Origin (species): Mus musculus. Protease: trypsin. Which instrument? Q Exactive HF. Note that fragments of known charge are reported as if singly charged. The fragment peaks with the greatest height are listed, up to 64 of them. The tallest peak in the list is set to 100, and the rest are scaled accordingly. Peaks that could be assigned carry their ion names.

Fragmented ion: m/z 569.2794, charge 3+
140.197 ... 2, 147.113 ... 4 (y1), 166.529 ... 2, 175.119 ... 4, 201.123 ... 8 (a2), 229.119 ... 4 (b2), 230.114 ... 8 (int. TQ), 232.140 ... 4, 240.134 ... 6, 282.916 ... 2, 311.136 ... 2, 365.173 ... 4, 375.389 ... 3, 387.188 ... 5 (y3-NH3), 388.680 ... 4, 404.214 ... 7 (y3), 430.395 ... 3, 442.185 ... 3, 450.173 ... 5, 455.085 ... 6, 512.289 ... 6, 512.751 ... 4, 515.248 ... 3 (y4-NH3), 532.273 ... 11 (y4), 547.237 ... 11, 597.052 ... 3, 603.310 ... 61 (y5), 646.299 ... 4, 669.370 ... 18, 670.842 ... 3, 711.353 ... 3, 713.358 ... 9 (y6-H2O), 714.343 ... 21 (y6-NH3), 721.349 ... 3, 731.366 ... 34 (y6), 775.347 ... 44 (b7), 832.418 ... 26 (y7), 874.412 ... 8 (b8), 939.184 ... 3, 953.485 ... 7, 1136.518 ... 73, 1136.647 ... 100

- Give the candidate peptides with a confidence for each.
  1. VEKTDSDVTQAQQEK (0.99)

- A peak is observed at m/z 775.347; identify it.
  The annotation at m/z 775.347 is b7, which stands for the first 7 residues (VEKTDSD), charge 1+.